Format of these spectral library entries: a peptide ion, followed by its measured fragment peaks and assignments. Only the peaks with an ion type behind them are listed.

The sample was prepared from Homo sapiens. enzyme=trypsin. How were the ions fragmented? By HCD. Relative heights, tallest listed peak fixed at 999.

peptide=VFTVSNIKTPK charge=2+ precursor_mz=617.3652
<pre>
120.081:867 (imm. F)
129.102:832 (y1-H2O)
130.086:234 (y1-NH3)
147.113:483 (y1)
173.128:242 (TV-CO internal)
201.123:348 (TV internal)
219.149:999 (a2)
221.128:56 (FT-CO internal)
226.155:96 (y2-H2O)
244.165:492 (y2)
247.144:508 (b2)
249.124:104 (FT internal)
330.181:230 (b3-H2O)
345.212:222 (y3)
348.192:240 (b3)
394.237:99 (y7^2+)
429.248:67 (b4-H2O)
473.305:89 (y4)
485.286:72 (y9-H2O^2+)
494.294:330 (y9^2+)
544.306:116 (b10^2+)
558.819:129 (y10-H2O^2+)
567.833:227 (y10^2+)
586.395:78 (y5)
787.468:551 (y7)
886.538:279 (y8)
969.563:64 (y9-H2O)
987.582:642 (y9)
</pre>
Match probability: 0.99

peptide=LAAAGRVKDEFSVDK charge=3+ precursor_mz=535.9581
<pre>
101.071:24 (AG-CO internal)
102.055:16 (imm. E)
115.087:36 (AA-CO internal)
120.081:67 (imm. F)
129.066:13 (AG internal)
129.102:132 (y1-H2O)
130.086:95 (y1-NH3)
143.081:32 (AA internal)
147.113:148 (y1)
157.133:482 (a2)
185.128:378 (b2)
244.128:27 (y2-H2O)
256.165:55 (b3)
262.139:187 (y2)
356.203:13 (AAGR internal)
361.208:40 (y3)
448.240:63 (y4)
474.583:51 (y13^3+)
506.284:17 (b10^2+)
595.308:49 (y5)
640.335:91 (y11^2+)
667.343:22 (y12-NH3^2+)
675.853:207 (y12^2+)
702.363:46 (y13-H2O^2+)
702.863:71 (y13-NH3^2+)
706.340:15 (y6-H2O)
711.372:999 (y13^2+)
724.351:73 (y6)
737.885:38 (y14-H2O^2+)
738.383:57 (y14-NH3^2+)
746.890:683 (y14^2+)
839.371:29 (y7)
</pre>
Match probability: 0.99

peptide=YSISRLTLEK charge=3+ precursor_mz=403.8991
<pre>
101.108:15 (imm. K)
102.055:40 (imm. E)
129.102:238 (y1-H2O)
130.086:195 (y1-NH3)
136.076:999 (imm. Y)
147.113:232 (y1)
173.128:128 (SI-CO internal)
187.143:20 (LT-CO internal)
197.128:13 (LT-H2O internal)
201.123:30 (SI internal)
215.138:22 (LT internal)
223.108:124 (a2)
243.133:12 (LE internal)
251.102:34 (b2)
258.144:83 (y2-H2O)
276.155:47 (y2)
389.236:18 (y3)
423.755:73 (y7^2+)
471.289:11 (y8-H2O^2+)
480.296:213 (y8^2+)
490.286:16 (y4)
514.807:34 (y9-H2O^2+)
523.813:355 (y9^2+)
828.488:16 (y7-H2O)
829.476:22 (y7-NH3)
846.508:41 (y7)
</pre>
Match probability: 0.99

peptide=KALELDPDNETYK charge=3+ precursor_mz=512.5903
<pre>
101.108:53 (a1)
102.055:161 (imm. E)
129.102:861 (y1-H2O)
130.086:418 (y1-NH3)
136.076:434 (imm. Y)
147.113:589 (y1)
157.134:102 (AL-CO internal)
183.112:112 (b2-NH3)
185.092:208 (DP-CO internal)
185.128:138 (AL internal)
200.139:77 (b2)
201.122:54 (LD-CO internal)
213.087:304 (DP internal)
213.122:55 (b4-NH3^2+)
215.139:560 (LE-CO internal)
229.118:154 (LD internal)
243.133:370 (LE internal)
244.093:80 (NE internal)
310.177:230 (y2)
313.222:178 (b3)
314.170:71 (ALE internal)
327.128:125 (PDN internal)
340.150:66 (ELD-H2O internal)
358.160:70 (ELD internal)
359.119:53 (DNE internal)
411.225:189 (y3)
424.257:193 (b4-H2O)
424.691:106 (y7-H2O^2+)
425.186:122 (y7-NH3^2+)
425.242:54 (b4-NH3)
433.697:999 (y7^2+)
442.265:562 (b4)
456.171:96 (PDNE internal)
471.244:83 (LELD internal)
537.334:137 (b5-H2O)
540.266:111 (y4)
555.351:411 (b5)
557.216:83 (PDNET internal)
637.277:64 (y5-NH3)
652.364:117 (b6-H2O)
654.309:401 (y5)
670.376:644 (b6)
769.334:476 (y6)
848.381:98 (y7-H2O)
849.362:111 (y7-NH3)
866.387:767 (y7)
</pre>
Match probability: 0.99

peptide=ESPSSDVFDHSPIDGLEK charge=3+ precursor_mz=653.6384
<pre>
102.055:189 (a1)
110.072:414 (imm. H)
120.081:357 (imm. F)
129.102:809 (y1-H2O)
130.086:322 (y1-NH3)
147.113:722 (y1)
189.087:357 (a2)
199.071:327 (b2-H2O)
217.081:190 (b2)
258.144:306 (y2-H2O)
276.155:302 (y2)
387.151:256 (PSSD internal)
446.260:397 (y4)
486.220:179 (PSSDV internal)
498.265:128 (y9^2+)
561.282:123 (y5)
581.612:999 (y16^3+)
620.301:87 (y11-H2O^2+)
629.310:208 (y11^2+)
678.844:236 (y12^2+)
770.865:149 (y14-H2O^2+)
771.427:683 (y7)
779.872:548 (y14^2+)
814.382:260 (y15-H2O^2+)
823.389:864 (y15^2+)
858.463:514 (y8)
863.406:93 (y16-NH3^2+)
871.913:486 (y16^2+)
995.517:141 (y9)
1110.538:110 (y10)
1257.604:117 (y11)
</pre>
Match probability: 0.99

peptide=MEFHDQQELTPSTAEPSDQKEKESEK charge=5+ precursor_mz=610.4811
<pre>
101.071:28 (imm. Q)
102.055:157 (imm. E)
104.053:152 (imm. M)
129.102:117 (y1-H2O)
130.086:43 (y1-NH3)
147.113:100 (y1)
157.097:88 (PS-CO internal)
167.081:80 (PS-H2O internal)
173.092:84 (y3-H2O^2+)
185.092:112 (PS internal)
201.087:70 (AE internal)
215.139:48 (LT internal)
233.095:90 (a2)
258.144:31 (y2-H2O)
261.090:76 (b2)
268.129:153 (TPS-H2O internal)
286.139:42 (TPS internal)
300.118:63 (PSD internal)
363.186:60 (y3)
428.174:28 (PSDQ internal)
435.548:176 (y11^3+)
458.685:52 (b7^2+)
486.219:47 (PSTAE internal)
492.228:34 (y4)
494.260:45 (y8-H2O^2+)
494.752:60 (y8-NH3^2+)
503.263:62 (y8^2+)
514.690:38 (b8-NH3^2+)
523.205:162 (b8^2+)
560.776:41 (y9^2+)
579.752:85 (b9^2+)
597.286:145 (y16^3+)
604.293:119 (y10^2+)
620.323:51 (y5)
630.273:210 (b10^2+)
643.814:96 (y11-H2O^2+)
652.819:999 (y11^2+)
660.246:41 (b5)
708.335:176 (y12-H2O^2+)
717.340:99 (y12^2+)
749.370:55 (y6)
752.859:163 (y13^2+)
788.296:41 (b6)
794.377:68 (y14-H2O^2+)
803.380:131 (y14^2+)
846.897:112 (y15^2+)
895.426:106 (y16^2+)
916.360:62 (b7)
1005.518:32 (y8)
1045.402:163 (b8)
1158.492:103 (b9)
1241.524:83 (b10-H2O)
1259.536:129 (b10)
1304.634:72 (y11)
</pre>
Match probability: 0.99